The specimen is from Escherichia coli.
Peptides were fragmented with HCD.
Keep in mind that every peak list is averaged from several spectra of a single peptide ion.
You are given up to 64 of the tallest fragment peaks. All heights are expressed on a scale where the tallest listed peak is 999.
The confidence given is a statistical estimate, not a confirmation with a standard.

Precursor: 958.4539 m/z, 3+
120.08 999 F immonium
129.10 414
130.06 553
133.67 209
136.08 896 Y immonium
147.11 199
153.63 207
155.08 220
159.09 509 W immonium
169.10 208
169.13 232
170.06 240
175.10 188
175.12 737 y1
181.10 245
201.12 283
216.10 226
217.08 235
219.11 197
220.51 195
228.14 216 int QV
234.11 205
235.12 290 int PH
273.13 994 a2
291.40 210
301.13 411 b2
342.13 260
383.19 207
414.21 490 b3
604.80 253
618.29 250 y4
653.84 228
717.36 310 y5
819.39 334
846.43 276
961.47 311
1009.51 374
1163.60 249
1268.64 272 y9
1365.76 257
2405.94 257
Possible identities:
  NWLFFGNPHFTEDFLYQVEWQR - probable
PTMs: none; Chemical formula: C139H181N33O35; Calculated monoisotopic mass: 2872.3398 Da; Bond coverage: 6 of 21; Order not shown by the fragments: N1-W2, F4-D13, F14-Q17, E19-Q21